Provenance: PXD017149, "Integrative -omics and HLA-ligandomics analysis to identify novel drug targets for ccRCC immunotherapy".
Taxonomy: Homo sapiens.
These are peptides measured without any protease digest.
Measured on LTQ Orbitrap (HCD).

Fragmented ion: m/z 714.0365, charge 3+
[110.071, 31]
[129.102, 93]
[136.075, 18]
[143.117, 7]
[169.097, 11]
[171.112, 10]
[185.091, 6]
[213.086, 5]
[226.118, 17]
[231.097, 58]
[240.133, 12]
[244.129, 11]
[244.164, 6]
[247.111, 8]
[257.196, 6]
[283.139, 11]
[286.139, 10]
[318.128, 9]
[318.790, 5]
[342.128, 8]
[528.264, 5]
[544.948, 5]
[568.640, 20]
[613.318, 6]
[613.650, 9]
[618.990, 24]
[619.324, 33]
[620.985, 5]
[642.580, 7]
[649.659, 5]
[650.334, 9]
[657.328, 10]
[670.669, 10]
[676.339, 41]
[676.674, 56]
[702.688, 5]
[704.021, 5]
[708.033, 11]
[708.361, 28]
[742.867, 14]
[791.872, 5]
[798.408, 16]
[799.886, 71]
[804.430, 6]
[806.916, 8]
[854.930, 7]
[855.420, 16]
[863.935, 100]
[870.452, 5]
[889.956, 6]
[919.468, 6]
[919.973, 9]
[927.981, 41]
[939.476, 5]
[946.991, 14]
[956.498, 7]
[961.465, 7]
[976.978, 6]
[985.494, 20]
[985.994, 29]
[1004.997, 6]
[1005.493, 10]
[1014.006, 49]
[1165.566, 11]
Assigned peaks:
- 231.097: y2 +PD
- 318.128: y3 +S
- 528.264: y5 +PL
- 798.408: y7 +NR
- 961.465: y8 +Y
- 1165.566: y10 +GF
- 742.867: y12++ +YR
- 799.886: y13++ +N
- 863.935: y14++ +K
- 927.981: y15++ +K
- 618.990: y15+++
- 985.494: y16++ +D
- 657.328: y16+++
- 1014.006: y17++ +G
- 676.339: y17+++
- 171.112: b2 +LG
- 286.139: b3 +D
- 806.916: b13++
- 213.086: y2-H2O
- 854.930: y14-H2O++
- 855.420: y14-NH3++
- 919.468: y15-NH3++
- 976.978: y16-NH3++
- 1004.997: y17-H2O++
- 1005.493: y17-NH3++
- 946.991: b16-NH3++
- 143.117: a2
- 708.033: parent-H2O+++
- 708.361: parent-NH3+++
- 185.091: SP internal
- 244.129: DK internal
- 257.196: KK internal
- 136.075: Imm-Y
- 619.324: y15+++ isotope
- 676.674: y17+++ isotope
- 919.973: y15-NH3++ isotope
- 985.994: y16++ isotope
Peptide: LGDKKNYRGFYNRPLSPD (0.99)
Modified residues: none
Chemical formula: C96H146N28O28
Theoretical neutral mass: 2139.0861 Da
Mass error: +0.7 ppm
Share of listed intensity explained: 71%